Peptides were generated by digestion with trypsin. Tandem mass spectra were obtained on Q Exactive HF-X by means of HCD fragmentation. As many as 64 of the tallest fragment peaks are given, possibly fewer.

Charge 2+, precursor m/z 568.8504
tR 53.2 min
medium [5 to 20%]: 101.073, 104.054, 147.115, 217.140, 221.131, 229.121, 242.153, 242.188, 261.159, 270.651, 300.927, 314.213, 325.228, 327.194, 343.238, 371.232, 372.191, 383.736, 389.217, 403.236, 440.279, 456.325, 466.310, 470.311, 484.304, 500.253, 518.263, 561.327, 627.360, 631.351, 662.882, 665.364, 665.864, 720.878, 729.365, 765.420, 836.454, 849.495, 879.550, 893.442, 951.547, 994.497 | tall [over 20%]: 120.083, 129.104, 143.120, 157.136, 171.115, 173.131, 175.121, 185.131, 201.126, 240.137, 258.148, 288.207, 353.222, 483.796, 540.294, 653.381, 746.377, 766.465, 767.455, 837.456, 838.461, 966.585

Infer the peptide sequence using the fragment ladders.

Precursor at m/z 568.8504 and 2+, hence neutral mass 1135.686 Da.

The y-ion series, read from the C-terminus, with a start of 19.018 (water plus a proton):
y1 175.121: +156.103 = R
y2 288.207: +113.086 = L/I
y3 403.236: +115.029 = D
y4 540.294: +137.058 = H
y5 653.381: +113.087 = L/I
y6 766.465: +113.084 = L/I
y7 879.550: +113.085 = L/I
y8 966.585: +87.035 = S
From the final y ion to the full peptide (MH+): 170.11 = possibly A + V, or G + L/I

b ladder, starting at 1.007 for a proton, read from the N-terminus:
b2 171.115: +170.108 = possibly A + V, or G + L/I
b3 258.148: +87.033 = S
b4 371.232: +113.084 = L/I
b? 849.495: +478.263 = an unassigned stretch
Gap from the last b ion to MH+ - H2O: 269.19 = possibly L/I + R

Result: [170.108]SLLLHDLR, incomplete where a mass is shown. Mass does not tell L from I, so L stands for either.

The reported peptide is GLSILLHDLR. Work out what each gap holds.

The gap of 170.108 is GL, calculated 170.106.
Total: 1135.671 Da calculated, 1135.686 Da from the precursor.

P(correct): 99%
Ion assignments:
* 175.121 = y1 +R
* 288.207 = y2 +L
* 403.236 = y3 +D
* 540.294 = y4 +H
* 653.381 = y5 +L
* 327.194 = y5++
* 766.465 = y6 +L
* 383.736 = y6++
* 879.550 = y7 +I
* 440.279 = y7++
* 966.585 = y8 +S
* 483.796 = y8++
* 171.115 = b2 +GL
* 258.148 = b3 +S
* 371.232 = b4 +I
* 849.495 = b8
* 240.137 = b3-H2O
* 353.222 = b4-H2O
* 466.310 = b5-H2O
* 143.120 = a2
* 343.238 = a4
* 173.131 = int(LS-CO)
* 201.126 = int(LS)
* 229.121 = int(DL)
* 314.213 = int(LSI)